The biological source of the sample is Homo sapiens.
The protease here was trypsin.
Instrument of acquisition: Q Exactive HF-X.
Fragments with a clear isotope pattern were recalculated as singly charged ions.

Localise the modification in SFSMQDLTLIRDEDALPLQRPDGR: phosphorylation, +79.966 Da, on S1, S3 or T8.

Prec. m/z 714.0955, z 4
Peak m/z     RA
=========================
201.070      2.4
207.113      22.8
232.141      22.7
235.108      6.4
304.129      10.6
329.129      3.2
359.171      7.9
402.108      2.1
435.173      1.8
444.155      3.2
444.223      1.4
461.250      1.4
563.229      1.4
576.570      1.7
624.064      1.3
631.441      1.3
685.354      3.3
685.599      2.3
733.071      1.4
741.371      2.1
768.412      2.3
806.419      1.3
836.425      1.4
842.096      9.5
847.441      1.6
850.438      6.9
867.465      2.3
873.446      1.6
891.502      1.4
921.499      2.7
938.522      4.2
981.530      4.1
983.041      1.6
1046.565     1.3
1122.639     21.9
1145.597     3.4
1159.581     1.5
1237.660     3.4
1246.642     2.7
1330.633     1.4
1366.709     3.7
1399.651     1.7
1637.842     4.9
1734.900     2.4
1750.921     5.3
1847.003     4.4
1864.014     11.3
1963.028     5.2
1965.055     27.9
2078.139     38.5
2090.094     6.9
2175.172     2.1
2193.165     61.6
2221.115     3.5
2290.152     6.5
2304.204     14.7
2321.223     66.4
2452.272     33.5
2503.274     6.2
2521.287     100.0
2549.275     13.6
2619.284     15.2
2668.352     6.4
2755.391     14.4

SFS(ph)MQDLTLIRDEDALPLQRPDGR, modified at S3. Looking at b2 at 235.108 and y22 at 2619.284, the match is with S3, not with S1. Judged by y18 at 2078.139, y19 at 2193.165 and y20 at 2321.223, the fit is to S3 and not to T8.

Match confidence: 95%
Peak annotations:
ion	m/z
y2	232.14
y4	444.22
y8	938.52
y10	1122.64
y11	1237.66
y12	1366.71
y13++	741.37
y14	1637.84
y15	1750.92
y16	1864.01
y17	1965.06
y18	2078.14
y19	2193.17
y20	2321.22
y21	2452.27
y22	2619.28
b2	235.11
b3	402.11
y8-NH3	921.50
y8-NH3++	461.25
y19-H2O	2175.17
y20-NH3	2304.20
y22-H3PO4	2521.29
y23-H3PO4	2668.35
b3-H3PO4	304.13
b4-H3PO4	435.17
b5-H3PO4	563.23
a2	207.11